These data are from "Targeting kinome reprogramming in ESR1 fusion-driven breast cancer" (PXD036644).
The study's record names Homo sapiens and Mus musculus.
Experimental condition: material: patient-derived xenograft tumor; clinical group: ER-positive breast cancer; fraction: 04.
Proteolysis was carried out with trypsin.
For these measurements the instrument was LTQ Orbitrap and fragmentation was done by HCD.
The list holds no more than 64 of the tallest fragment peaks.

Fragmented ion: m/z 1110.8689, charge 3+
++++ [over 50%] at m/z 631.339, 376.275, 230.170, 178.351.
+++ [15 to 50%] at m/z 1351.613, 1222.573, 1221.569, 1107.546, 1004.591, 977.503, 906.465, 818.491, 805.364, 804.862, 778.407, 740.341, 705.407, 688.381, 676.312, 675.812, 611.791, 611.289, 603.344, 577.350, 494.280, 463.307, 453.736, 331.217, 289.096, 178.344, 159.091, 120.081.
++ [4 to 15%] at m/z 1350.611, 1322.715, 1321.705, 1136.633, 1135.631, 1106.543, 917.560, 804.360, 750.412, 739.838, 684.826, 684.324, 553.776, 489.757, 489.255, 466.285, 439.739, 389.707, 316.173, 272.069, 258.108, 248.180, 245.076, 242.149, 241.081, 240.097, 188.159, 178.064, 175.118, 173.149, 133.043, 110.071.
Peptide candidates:
- (+229.16)-TYHFQAEDEQEC(+57.02)QIWMSVLQNSK(+229.16) picked at isotope +1 (fairly high)
PTMs: a TMT 6/10/11-plex tag on the N-terminus, carbamidomethylation on C12 and a TMT 6/10/11-plex tag on K23
Chemical formula: C140[13C]8H223N35[15N]2O46S2
Peak annotations: 110.071 = Imm-H | 120.081 = Imm-F | 133.043 = Imm-C(cam) | 159.091 = Imm-W | 230.170 = whole tag | 240.097 = internal EQ-H2O | 242.149 = internal QI | 245.076 = internal ED | 258.108 = internal EQ | 289.096 = internal C(+57.02)Q | 316.173 = b_3++ | 331.217 = b_1 | 376.275 = y_1 | 389.707 = b_4++ | 453.736 = b_5++ | 463.307 = y_2 | 466.285 = a_2 | 489.255 = b_6++ | 489.757 = b_6++ iso1 | 494.280 = b_2 | 553.776 = b_7++ | 577.350 = y_3 | 603.344 = a_3 | 611.289 = b_8++ | 611.791 = b_8++ iso1 | 631.339 = b_3 | 675.812 = b_9++ | 676.312 = b_9++ iso1 | 688.381 = y_4-NH3 | 705.407 = y_4 | 739.838 = b_10++ | 740.341 = b_10++ iso1 | 750.412 = a_4 | 778.407 = b_4 | 804.360 = b_11++ | 804.862 = b_11++ iso1 | 805.364 = b_11++ iso2 | 818.491 = y_5 | 906.465 = b_5 | 917.560 = y_6 | 977.503 = b_6 | 1004.591 = y_7 | 1106.543 = b_7 | 1107.546 = b_7 iso1 | 1135.631 = y_8 | 1136.633 = y_8 iso1 | 1221.569 = b_8 | 1222.573 = b_8 iso1 | 1321.705 = y_9 | 1322.715 = y_9 iso1 | 1350.611 = b_9 | 1351.613 = b_9 iso1